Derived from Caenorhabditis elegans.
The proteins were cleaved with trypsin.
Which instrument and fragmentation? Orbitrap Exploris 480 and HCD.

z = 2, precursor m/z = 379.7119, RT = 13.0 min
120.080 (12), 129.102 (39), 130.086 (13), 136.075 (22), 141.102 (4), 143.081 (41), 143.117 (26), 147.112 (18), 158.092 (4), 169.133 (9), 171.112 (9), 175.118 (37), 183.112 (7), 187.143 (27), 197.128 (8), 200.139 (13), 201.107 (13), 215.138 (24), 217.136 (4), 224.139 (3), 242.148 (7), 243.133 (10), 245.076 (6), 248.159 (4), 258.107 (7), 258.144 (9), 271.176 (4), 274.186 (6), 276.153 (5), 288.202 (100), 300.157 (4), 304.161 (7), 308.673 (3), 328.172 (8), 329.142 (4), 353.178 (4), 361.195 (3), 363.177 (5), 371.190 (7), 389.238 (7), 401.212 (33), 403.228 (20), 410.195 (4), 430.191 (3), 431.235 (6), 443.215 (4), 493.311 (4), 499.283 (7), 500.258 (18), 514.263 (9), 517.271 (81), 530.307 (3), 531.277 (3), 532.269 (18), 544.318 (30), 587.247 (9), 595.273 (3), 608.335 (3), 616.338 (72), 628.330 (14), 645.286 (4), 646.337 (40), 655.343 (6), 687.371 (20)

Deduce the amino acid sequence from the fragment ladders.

The precursor, m/z 379.7119 with charge state 2+, has neutral mass 757.409 Da.

y ladder (C-terminus first), start = water + proton (19.018):
y1 175.118: +156.100 = R
y2 288.202: +113.084 = L/I
y3 403.228: +115.026 = D
y4 517.271: +114.043 = N
y5 616.338: +99.067 = V
y6 687.371: +71.033 = A
Mass difference, last y ion to MH+: 71.05 = A

b ions: N-terminus first, starting mass one proton (1.007):
b2 143.081: +142.074 = a gap consistent with A + A
b3 242.148: +99.067 = V

Spectrum assigned to AAVNDIR (calc. 757.408 Da). Note that the steps do not separate L from I.

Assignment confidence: 99%
Peaks accounted for:
175.118: y1+
288.202: y2+
403.228: y3+
517.271: y4+
616.338: y5+
308.673: y5++
687.371: y6+
143.081: b2+
242.148: b3+
158.092: y1-NH3+
271.176: y2-NH3+
300.157: y5-NH3++
224.139: b3-H2O+
143.117: internal-AV-CO
171.112: internal-AV
329.142: internal-VND